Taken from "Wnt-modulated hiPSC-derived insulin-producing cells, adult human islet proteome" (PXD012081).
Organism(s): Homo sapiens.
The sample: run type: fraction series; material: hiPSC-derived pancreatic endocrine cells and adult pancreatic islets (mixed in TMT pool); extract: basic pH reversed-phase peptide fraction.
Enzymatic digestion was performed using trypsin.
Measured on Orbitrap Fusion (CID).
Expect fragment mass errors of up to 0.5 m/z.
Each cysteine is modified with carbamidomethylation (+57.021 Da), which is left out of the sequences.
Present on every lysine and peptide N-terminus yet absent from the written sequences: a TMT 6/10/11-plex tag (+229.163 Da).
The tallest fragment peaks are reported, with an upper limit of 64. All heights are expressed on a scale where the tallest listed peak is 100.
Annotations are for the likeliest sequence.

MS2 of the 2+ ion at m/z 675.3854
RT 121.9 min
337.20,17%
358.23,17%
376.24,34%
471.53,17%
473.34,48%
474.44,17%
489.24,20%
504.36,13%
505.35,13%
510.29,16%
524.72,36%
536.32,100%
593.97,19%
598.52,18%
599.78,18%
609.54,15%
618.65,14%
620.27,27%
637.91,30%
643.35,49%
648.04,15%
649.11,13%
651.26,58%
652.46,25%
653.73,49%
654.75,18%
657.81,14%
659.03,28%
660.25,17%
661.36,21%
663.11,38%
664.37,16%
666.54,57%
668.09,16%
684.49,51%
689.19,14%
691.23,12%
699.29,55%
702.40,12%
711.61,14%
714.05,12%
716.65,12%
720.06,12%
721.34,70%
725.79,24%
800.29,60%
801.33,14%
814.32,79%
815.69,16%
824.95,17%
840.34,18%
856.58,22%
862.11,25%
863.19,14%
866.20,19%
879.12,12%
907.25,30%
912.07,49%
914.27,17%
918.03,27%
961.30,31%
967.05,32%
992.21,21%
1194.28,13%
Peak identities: y4 536.32, y5 +D 651.26, b1 +Q 358.23, b4 +IID 699.29, b5 +D 814.32, b6 +F 961.30, p-H2O²⁺ 666.54, y5 iso1 652.46
Call: QIIDDFITR (confidence 0.95)
Elemental formula: C58[13C]4H101N14[15N]O18
Calculated monoisotopic mass: 1348.7554 Da
Explained intensity: 24%
Backbone bonds with an ion: 4 of 8
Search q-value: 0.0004
Taxon: Homo sapiens
Measured neutral mass: 1348.756 Da
Order not fixed by the main ion series: I2-D4, I7-R9